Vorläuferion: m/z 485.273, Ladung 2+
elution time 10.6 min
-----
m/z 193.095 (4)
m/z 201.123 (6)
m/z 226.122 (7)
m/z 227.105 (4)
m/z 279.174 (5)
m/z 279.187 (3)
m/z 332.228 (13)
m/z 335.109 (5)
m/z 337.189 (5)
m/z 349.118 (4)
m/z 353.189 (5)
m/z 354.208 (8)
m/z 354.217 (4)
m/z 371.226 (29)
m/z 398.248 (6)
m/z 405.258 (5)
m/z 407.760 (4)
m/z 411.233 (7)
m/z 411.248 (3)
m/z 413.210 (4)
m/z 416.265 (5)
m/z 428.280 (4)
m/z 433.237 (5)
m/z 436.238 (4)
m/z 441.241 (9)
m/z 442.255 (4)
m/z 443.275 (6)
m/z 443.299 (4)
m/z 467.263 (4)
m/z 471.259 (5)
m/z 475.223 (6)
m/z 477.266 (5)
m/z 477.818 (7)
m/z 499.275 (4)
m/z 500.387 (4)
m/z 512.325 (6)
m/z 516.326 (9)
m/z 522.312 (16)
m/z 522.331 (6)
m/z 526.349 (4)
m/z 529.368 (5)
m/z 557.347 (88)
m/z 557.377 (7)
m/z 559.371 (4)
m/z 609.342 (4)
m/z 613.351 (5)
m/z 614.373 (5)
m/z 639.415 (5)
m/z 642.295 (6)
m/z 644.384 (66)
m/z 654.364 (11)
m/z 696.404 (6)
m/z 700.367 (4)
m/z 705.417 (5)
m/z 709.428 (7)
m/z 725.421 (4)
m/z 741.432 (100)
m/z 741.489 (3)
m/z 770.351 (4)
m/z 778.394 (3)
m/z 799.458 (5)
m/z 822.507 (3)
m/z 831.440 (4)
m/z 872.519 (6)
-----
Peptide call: DLPSPQK[+57.0215]K
Probability correct: 0.40
Measured neutral mass: 968.531 Da
Assignments: a2 201.123; internal-PQ 226.122; y4++ 279.174; y2 332.228; y6++ 371.226; b4 413.210; y4 557.347; y5 644.384; y6 741.432

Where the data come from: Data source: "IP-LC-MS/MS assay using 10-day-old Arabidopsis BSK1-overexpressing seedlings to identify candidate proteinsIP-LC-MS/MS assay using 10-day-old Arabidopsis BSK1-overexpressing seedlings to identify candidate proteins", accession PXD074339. Sample from Arabidopsis thaliana. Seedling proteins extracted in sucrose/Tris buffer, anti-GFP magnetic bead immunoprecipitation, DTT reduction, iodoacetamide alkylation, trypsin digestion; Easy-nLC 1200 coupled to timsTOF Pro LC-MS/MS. The protease used was trypsin. The peptide ions were fragmented by CID; the mass spectrometer was timsTOF Pro.